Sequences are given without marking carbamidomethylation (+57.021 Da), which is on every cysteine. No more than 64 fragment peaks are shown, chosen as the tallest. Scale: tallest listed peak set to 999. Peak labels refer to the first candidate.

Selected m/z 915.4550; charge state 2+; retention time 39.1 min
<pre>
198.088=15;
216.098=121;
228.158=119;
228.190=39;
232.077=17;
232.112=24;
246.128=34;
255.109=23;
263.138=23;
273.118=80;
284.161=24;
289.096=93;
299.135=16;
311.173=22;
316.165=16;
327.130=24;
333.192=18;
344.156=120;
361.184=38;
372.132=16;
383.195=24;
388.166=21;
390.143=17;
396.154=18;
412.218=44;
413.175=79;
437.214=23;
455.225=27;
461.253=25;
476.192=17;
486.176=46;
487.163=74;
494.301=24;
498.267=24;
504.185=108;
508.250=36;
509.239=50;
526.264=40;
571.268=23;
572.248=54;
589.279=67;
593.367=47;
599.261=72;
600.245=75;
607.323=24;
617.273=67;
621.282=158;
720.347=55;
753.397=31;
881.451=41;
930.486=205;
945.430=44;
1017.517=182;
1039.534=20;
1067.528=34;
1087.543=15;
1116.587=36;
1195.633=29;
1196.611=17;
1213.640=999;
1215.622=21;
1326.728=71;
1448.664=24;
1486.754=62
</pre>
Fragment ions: 198.088 b2-H2O; 216.098 b2; 232.077 AC internal; 255.109 b3-H2O; 273.118 b3; 284.161 PVS internal; 289.096 CQ internal; 316.165 y2-NH3; 327.130 b4-NH3; 333.192 y2; 344.156 b4; 388.166 VCQ internal; 390.143 TGAC internal; 461.253 y3; 476.192 a5; 486.176 b5-H2O; 487.163 b5-NH3; 504.185 b5; 589.279 a6; 593.367 PVSPLV internal; 599.261 b6-H2O; 600.245 b6-NH3; 607.323 y10(2+); 617.273 b6; 621.282 y4; 720.347 y5; 930.486 y7; 1017.517 y8; 1116.587 y9; 1195.633 y10-H2O; 1196.611 y10-NH3; 1213.640 y10; 1326.728 y11; 1486.754 y12
Best candidate: NTGACIPVSPLVCQWK
Estimated probability: 99%
Lower-ranked matches: none found
PTMs: only the fixed ones | Formula: C80H128N22O23S2 | Calculated mass: 1828.8964 Da | Precursor error: -0.5 ppm | Explained intensity: 75% | Protein's organism: Equus caballus

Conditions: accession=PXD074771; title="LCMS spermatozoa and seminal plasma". The specimen is from Equus caballus. Sample details: material: spermatozoa (semen pellet). Digestion of the proteins employed trypsin. Acquisition details: instrument Q Exactive HF, fragmentation HCD.